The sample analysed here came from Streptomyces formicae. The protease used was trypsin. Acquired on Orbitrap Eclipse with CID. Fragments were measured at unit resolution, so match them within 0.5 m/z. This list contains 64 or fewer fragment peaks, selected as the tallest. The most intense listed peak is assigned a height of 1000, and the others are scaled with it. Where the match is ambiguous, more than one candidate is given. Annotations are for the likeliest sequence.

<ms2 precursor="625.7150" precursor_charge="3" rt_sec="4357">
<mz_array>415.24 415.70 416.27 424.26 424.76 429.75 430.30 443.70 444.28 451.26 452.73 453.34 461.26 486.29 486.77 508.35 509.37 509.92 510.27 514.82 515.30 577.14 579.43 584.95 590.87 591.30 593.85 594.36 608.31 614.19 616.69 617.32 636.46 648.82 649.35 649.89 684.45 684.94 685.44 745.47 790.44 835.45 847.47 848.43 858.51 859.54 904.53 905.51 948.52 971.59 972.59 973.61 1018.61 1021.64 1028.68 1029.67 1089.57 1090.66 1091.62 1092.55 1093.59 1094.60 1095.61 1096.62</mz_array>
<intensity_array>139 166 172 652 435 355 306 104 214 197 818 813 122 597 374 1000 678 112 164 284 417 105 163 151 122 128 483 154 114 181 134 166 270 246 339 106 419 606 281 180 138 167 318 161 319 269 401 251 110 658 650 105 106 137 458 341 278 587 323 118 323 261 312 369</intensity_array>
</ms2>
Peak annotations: y(1) = 451.26, y(2) = 508.35, y(3) = 579.43, y(4) = 636.46, y(6) = 847.47, y(6)^2+ = 424.26, y(7) = 904.53, y(7)^2+ = 452.73, y(10)^2+ = 594.36, b(5) = 745.47, b(6) = 858.51, b(7) = 971.59, b(7)^2+ = 486.29, b(8) = 1028.68, b(8)^2+ = 515.30, b(11)^2+ = 649.35, b(12)^2+ = 684.45, y(6) iso1 = 848.43, y(7) iso1 = 905.51, b(8) iso1 = 1029.67
Proposed sequence: (tmtpro)-NGIVGIIGPNGAGK(tmtpro)
Confidence: 0.99
Lower-ranked matches: n/a
Formula: C71[13C]14H145N19[15N]4O23 | Monoisotopic mass: 1874.1235 Da | Error: -0.2 ppm | Matched intensity: 41% | Cleavages seen: 9 of 13 | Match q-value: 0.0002 | Species: Streptomyces formicae | Precursor neutral mass: 1874.123 Da | Order not shown by the fragments: N1-V4, P9-N10